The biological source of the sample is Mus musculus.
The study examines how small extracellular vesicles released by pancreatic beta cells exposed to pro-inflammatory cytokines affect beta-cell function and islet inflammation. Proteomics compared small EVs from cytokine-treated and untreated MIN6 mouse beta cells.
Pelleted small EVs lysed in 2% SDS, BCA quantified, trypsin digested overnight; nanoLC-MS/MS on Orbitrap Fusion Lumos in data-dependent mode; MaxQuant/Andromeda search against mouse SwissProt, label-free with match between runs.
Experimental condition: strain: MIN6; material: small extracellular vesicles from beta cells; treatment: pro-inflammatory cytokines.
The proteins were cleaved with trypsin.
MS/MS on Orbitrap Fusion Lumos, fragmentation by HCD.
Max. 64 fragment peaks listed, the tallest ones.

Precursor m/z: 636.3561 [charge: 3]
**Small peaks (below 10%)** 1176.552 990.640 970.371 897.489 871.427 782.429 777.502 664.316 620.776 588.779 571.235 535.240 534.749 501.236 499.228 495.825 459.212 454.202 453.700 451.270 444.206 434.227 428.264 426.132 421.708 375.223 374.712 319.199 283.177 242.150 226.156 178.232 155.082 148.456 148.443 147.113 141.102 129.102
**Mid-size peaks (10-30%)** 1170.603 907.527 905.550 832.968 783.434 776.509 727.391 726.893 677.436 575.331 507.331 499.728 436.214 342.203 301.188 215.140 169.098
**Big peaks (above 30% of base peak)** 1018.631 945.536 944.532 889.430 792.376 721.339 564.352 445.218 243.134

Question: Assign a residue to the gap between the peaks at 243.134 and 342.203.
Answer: The step is 99.069; valine (V) has residue mass 99.068 and matches it.

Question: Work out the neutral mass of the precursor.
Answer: Mass (neutral) 1906.046 Da, computed as (m/z − 1.00728) × 3.

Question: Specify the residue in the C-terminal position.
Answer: Lysine, i.e. K.

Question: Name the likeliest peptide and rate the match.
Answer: LEVLGPKPALPAGTEDTAK, high, 99%

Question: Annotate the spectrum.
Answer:
* 147.113 = y1 +K
* 319.199 = y3 +TA
* 434.227 = y4 +D
* 664.316 = y6 +TE
* 721.339 = y7 +G
* 792.376 = y8 +A
* 889.430 = y9 +P
* 445.218 = y9^2
* 1170.603 = y12 +PAL
* 726.893 = y15^2 +GPK
* 783.434 = y16^2 +L
* 832.968 = y17^2 +V
* 897.489 = y18^2 +E
* 243.134 = b2 +LE
* 342.203 = b3 +V
* 905.550 = b9
* 1018.631 = b10 +L
* 129.102 = y1-18
* 301.188 = y3-18
* 871.427 = y9-18
* 436.214 = y9-18^2
* 215.140 = a2
* 990.640 = a10
* 141.102 = internal-PA-28
* 155.082 = internal-GP
* 169.098 = internal-PA
* 226.156 = internal-PK
* 283.177 = internal-GPK
* 507.331 = internal-PKPAL
* 571.235 = internal-PAGTED
* 727.391 = y15^2 13C